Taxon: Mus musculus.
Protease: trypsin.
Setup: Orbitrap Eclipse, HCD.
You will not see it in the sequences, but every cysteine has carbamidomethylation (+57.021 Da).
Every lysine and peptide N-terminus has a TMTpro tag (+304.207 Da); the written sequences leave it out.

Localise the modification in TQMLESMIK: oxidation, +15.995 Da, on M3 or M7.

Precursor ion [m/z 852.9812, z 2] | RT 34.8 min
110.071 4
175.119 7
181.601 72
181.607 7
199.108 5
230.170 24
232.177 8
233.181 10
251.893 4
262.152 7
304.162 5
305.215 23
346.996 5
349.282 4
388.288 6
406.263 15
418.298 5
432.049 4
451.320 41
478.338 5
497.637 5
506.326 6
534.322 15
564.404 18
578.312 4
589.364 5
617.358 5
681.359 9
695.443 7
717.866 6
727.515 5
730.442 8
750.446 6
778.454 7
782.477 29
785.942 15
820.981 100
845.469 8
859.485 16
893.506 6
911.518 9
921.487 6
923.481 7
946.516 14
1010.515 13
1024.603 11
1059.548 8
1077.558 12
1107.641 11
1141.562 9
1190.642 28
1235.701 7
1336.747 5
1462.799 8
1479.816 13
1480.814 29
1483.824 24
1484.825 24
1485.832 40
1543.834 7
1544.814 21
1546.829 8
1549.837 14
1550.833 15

Site assignment: M3 (TQM[Oxidation]LESMIK). M3 fits y4+ at 782.477, b6+ at 1010.515 and y6+ at 1024.603; the alternative, M7, fails to.

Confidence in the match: 99%
Ion assignments: 305.22: cleaved tag, 406.26: b1+, 451.32: y1+, 506.33: a2+, 534.32: b2+, 564.40: y2+, 617.36: b3-CH4SO+, 681.36: b3+, 695.44: y3+, 730.44: b4-CH4SO+, 782.48: y4+, 820.98: precursor-CH4SO++, 859.49: b5-CH4SO+, 893.51: y5-H2O+, 911.52: y5+, 923.48: b5+, 946.52: b6-CH4SO+, 1010.52: b6+, 1024.60: y6+, 1077.56: b7-CH4SO+, 1107.64: y7-CH4SO+, 1141.56: b7+, 1190.64: b8-CH4SO+, 1235.70: y8-CH4SO+